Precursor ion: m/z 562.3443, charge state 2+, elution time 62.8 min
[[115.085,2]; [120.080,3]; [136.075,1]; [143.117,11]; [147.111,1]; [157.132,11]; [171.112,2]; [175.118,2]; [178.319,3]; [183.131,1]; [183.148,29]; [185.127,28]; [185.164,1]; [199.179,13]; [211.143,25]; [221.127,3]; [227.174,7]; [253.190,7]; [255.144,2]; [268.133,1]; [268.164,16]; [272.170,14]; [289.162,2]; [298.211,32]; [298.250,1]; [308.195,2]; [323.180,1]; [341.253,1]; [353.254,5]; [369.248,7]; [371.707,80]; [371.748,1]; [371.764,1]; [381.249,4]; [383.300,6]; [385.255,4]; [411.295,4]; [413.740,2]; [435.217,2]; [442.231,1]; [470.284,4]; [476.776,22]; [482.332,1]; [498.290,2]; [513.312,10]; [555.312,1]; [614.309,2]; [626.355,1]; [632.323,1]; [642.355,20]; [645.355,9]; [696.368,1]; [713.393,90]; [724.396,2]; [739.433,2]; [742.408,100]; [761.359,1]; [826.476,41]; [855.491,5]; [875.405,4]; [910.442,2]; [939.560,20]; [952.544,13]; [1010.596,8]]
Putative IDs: {"LALIAEQIPR": "99%"}
Modified residues: none
Chemical formula: C51H90N14O14
Monoisotopic mass: 1122.6761 Da
Precursor mass error: -1.8 ppm
Explained intensity: 55%
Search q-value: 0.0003
Stretches of unproven order: none
Peak identities:
713.393,y6
826.476,y7
298.211,b3
183.148,IP-CO internal
185.127,b2
211.143,IP internal
939.560,y8
642.355,y5
272.170,y2
199.179,LI-CO internal
157.132,a2
513.312,y4
1010.596,y9
369.248,ALIA internal
227.174,LI internal
383.300,a4
470.284,y8++
385.255,y3
411.295,b4
175.118,y1
255.144,y2-NH3
413.740,y7++
739.433,b7
482.332,b5
442.231,IAEQ internal
696.368,y6-NH3
Probable co-eluting peptide: GLPLPPIGSGSK (2+), giving y1 147.111, b2 171.112, b3 268.164, b4 381.249, y5 435.217, y7 645.355, y8 742.408, y9 855.491, y10 952.544

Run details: The study covers Yarrowia lipolytica and Rhodotorula toruloides. Recorded for this sample: strain: IFO0880; material: cells; method: label-free data-dependent acquisition, Orbitrap Fusion Lumos. The proteins were cleaved with trypsin. Fragmentation method: HCD.